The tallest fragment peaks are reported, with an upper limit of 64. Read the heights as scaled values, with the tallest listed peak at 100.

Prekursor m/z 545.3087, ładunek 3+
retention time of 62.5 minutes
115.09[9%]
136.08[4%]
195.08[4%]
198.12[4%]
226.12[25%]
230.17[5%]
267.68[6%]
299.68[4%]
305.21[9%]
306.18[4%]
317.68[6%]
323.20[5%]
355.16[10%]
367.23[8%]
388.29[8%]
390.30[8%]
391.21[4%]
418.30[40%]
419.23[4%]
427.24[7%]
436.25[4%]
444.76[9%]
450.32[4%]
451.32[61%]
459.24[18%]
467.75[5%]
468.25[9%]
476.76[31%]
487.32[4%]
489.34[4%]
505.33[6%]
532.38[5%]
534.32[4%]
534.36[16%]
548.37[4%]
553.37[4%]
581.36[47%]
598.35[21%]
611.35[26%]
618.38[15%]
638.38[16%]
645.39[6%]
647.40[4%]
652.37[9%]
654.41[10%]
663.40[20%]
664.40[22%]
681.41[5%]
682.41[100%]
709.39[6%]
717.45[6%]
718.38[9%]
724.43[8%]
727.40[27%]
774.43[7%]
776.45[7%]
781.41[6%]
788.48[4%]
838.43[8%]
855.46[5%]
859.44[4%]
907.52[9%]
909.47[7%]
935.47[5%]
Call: (+304.21)-LYTPQEM(+15.99)K(+304.21) - confident
Modifications: a TMTpro tag on the N-terminus, oxidation on M7 and a TMTpro tag on K8
Monoisotopic mass: 1632.9042 Da
Error: +0.0 ppm
Bonds covered: 7 of 7
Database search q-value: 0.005
Protein match: RuvB-like 1 (RUVBL1, Q9Y265)
Taxon: Homo sapiens
Residues the ladder does not order: none
Annotated peaks: Y immonium = 136.08, internal PQ-CO = 198.12, internal PQ = 226.12, y2-CH4SO^2 = 267.68, y2^2 = 299.68, intact tag = 305.21, internal PQE = 355.16, a1 = 390.30, b1 = 418.30, y4-H2O^2 = 419.23, y5-CH4SO^2 = 444.76, y1 = 451.32, y5-H2O^2 = 467.75, y5-NH3^2 = 468.25, y5^2 = 476.76, y2-CH4SO = 534.36, a2 = 553.37, b2 = 581.36, y2 = 598.35, a3 = 654.41, y3-CH4SO = 663.40, b3-H2O = 664.40, b3 = 682.41, y3-H2O = 709.39, y3 = 727.40, y4-NH3 = 838.43, y4 = 855.46, b5 = 907.52

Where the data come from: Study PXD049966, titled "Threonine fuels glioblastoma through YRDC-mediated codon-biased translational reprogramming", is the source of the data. Organism of origin: Homo sapiens. Sample conditions: strain: GSC456; material: glioblastoma stem cells; health: glioblastoma; fraction: 04. Proteins were proteolysed with trypsin. How were the spectra acquired? On Orbitrap Fusion Lumos, using HCD.